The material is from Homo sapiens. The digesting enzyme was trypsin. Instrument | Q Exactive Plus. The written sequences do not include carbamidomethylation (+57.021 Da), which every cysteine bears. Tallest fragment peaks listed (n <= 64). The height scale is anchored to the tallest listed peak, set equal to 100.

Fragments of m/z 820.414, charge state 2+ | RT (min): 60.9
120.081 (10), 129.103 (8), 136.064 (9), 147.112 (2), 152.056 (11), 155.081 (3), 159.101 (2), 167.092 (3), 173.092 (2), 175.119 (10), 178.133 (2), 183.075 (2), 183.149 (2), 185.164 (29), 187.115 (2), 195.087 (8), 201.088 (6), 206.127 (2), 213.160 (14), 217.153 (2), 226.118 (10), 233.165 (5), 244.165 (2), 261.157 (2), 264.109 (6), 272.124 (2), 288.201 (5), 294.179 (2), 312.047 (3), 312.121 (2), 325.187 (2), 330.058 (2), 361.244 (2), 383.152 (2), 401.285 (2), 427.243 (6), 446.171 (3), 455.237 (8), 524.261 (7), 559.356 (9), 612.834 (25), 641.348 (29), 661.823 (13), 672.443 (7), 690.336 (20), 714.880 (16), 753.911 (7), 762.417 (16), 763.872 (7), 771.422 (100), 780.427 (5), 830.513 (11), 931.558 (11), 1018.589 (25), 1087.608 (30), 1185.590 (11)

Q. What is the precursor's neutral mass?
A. It comes to 1638.813 Da, via (m/z − 1.00728) × 2.

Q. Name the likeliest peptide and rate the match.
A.
1) LFGHS[Phospho]STSALSAILR (0.98)

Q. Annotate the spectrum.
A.
ion	m/z
imm(F)	120.081
int. GH-CO	167.092
y1	175.119
int. GH	195.087
a2	233.165
b2	261.157
y2	288.201
y3	401.285
a4	427.243
b4	455.237
b5-H3PO4	524.261
y5	559.356
y12-H3PO4++	612.834
y13-H3PO4++	641.348
y12++	661.823
y6	672.443
y13++	690.336
y14-H3PO4++	714.880
y14++	763.872
prec-H3PO4++	771.422
y8	830.513
y9	931.558
y10	1018.589
y11-H3PO4	1087.608
y11	1185.590

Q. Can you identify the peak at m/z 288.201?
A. It is y2 at m/z 288.201: the last 2 residues (LR), charge 1+.

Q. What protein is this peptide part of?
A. E3 ubiquitin-protein ligase HUWE1 (HUWE1, Q7Z6Z7), residues 3112 to 3126.

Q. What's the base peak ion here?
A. That's prec-H3PO4++ at m/z 771.422, in other words the whole peptide after loss of phosphoric acid.